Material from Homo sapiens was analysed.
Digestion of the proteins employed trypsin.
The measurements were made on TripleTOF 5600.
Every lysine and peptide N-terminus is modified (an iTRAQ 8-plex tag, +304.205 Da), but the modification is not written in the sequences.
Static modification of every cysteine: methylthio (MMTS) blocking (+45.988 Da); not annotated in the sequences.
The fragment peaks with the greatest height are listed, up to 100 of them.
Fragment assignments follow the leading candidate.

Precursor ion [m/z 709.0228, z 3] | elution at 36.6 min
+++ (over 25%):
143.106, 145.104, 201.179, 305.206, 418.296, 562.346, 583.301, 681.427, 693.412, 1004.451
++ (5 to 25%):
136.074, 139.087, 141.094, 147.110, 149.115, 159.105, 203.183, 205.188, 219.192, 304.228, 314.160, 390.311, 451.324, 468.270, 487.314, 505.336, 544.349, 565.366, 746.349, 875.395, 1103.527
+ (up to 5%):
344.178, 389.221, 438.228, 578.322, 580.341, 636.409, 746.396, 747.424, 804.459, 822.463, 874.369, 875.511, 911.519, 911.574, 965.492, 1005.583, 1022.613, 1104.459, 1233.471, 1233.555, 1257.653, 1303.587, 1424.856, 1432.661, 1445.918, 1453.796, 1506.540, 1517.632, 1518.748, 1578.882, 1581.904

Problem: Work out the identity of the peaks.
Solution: 451.324 (y1), 565.366 (y2), 636.409 (y3), 693.412 (y4), 822.463 (y5), 468.270 (b1), 583.301 (b2), 875.395 (b4), 1004.451 (b5), 1103.527 (b6), 1303.587 (b8), 1432.661 (b9), 804.459 (y5-H2O), 136.074 (imm(Y))

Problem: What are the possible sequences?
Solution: {"YDYEEVEAEGANK": 0.99}

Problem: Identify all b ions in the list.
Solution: b1, b2, b4, b5, b6, b8 and b9.

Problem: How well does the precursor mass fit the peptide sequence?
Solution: Error in ppm: -0.3 (calculated m/z 709.0230).

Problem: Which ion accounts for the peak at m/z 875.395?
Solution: The annotation at m/z 875.395 is b4, which stands for the first 4 residues (YDYE), charge 1+.

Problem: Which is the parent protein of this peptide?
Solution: Phosphoglucomutase-1 (PGM1, P36871), residues 428 to 440.